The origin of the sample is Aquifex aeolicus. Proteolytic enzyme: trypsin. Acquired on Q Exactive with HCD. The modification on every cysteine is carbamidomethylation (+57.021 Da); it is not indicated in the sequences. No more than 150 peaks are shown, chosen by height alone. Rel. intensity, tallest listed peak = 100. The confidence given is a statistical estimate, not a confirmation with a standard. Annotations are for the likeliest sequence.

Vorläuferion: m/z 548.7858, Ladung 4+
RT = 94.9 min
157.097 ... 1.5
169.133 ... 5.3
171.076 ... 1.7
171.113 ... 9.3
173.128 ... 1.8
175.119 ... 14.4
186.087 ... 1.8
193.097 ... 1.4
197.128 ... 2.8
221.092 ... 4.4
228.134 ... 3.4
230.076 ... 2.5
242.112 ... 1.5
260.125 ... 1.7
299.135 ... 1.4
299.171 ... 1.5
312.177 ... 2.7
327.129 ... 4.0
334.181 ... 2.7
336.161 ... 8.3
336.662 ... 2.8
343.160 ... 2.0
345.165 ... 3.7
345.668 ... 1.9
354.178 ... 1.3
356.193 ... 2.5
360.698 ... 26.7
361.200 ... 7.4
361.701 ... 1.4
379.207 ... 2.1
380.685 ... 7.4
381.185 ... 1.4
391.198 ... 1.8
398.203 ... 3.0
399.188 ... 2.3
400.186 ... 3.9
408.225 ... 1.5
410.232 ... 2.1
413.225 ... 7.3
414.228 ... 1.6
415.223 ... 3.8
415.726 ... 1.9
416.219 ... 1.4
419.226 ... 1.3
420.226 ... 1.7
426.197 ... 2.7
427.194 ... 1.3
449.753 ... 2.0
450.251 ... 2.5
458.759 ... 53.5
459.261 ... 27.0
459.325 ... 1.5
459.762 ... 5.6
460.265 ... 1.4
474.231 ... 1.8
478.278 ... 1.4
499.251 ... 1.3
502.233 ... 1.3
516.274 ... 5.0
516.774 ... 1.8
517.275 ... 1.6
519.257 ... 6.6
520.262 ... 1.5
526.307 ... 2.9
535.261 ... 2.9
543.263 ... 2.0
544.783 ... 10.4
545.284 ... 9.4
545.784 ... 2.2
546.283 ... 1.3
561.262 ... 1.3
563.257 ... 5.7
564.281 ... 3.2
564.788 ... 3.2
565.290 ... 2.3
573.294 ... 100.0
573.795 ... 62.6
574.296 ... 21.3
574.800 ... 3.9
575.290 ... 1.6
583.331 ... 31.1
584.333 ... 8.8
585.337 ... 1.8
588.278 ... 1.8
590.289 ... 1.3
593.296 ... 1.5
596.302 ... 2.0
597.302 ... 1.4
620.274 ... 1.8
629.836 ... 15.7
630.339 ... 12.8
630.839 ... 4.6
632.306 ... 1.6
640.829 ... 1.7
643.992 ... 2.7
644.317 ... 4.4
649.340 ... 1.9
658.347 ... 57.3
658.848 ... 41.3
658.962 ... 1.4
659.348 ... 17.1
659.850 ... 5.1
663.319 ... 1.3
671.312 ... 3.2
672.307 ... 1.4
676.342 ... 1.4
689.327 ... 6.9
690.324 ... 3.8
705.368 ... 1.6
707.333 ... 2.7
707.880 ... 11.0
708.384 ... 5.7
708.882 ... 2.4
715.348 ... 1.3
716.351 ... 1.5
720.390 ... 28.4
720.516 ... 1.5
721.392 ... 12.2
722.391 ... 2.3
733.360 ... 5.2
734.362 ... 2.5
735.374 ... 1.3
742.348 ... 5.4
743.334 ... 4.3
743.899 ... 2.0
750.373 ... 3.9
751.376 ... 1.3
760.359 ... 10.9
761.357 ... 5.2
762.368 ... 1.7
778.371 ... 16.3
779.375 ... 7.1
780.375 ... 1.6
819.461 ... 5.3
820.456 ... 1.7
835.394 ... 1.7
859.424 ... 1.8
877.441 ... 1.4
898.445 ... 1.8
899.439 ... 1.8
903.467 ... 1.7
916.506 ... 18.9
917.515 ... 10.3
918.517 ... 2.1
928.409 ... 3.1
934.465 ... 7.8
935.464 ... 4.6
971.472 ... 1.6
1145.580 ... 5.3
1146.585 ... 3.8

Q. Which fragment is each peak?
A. int(VG) at 157.097; int(PV-CO) at 169.133; int(GL) at 171.113; y1 at 175.119; int(GQ) at 186.087; a2 at 193.097; int(PV) at 197.128; b2 at 221.092; int(GLG) at 228.134; int(GGD) at 230.076; int(STA-H2O) at 242.112; int(STA) at 260.125; int(LGQ) at 299.171; y2 at 312.177; int(GGDP) at 327.129; int(IGGD) at 343.160; int(GLGQ) at 356.193; y6^2+ at 360.698; y6^2+ M+1 at 361.200; y6^2+ M+2 at 361.701; b4 at 391.198; y7^2+ at 410.232; y3 at 413.225; y3 M+1 at 414.228; y12^3+ at 420.226; y8-H2O^2+ at 449.753; y8-NH3^2+ at 450.251; y8^2+ at 458.759; y8^2+ M+1 at 459.261; y8^2+ M+2 at 459.762; y8^2+ M+3 at 460.265; b5-NH3 at 502.233; y9^2+ at 516.274; y9^2+ M+1 at 516.774; y9^2+ M+2 at 517.275; b5 at 519.257; b5 M+1 at 520.262; y4 at 526.307; y10^2+ at 544.783; y10^2+ M+1 at 545.284; y10^2+ M+2 at 545.784; y10^2+ M+3 at 546.283; y11^2+ at 573.294; y11^2+ M+1 at 573.795; y11^2+ M+2 at 574.296; y11^2+ M+3 at 574.800; y5 at 583.331; y5 M+1 at 584.333; y5 M+2 at 585.337; b6-H2O at 588.278; y12^2+ at 629.836; y12^2+ M+1 at 630.339; y12^2+ M+2 at 630.839; y13-H2O^2+ at 649.340; y13^2+ at 658.347; y13^2+ M+1 at 658.848; y13^2+ M+2 at 659.348; y13^2+ M+3 at 659.850; b7-H2O at 689.327; b7 at 707.333; y14^2+ at 707.880; y14^2+ M+1 at 708.384; y14^2+ M+2 at 708.882; y6 at 720.390; y6 M+1 at 721.392; y6 M+2 at 722.391; a8 at 750.373; a8 M+1 at 751.376; b8-H2O at 760.359; b8-H2O M+1 at 761.357; b8 at 778.371; b8 M+1 at 779.375; b8 M+2 at 780.375; y7 at 819.461; b9-H2O at 859.424; b9 at 877.441; y8 at 916.506; y8 M+1 at 917.515; y8 M+2 at 918.517; b10 at 934.465; b10 M+1 at 935.464; y11 at 1145.580; y11 M+1 at 1146.585

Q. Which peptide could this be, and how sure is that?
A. YGLGQSTAVGIGGDPVHGLTHR
Conf.: almost certain
Other contenders: none

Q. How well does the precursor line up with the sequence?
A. Calculation gives m/z 548.7856, hence an error of +0.3 ppm.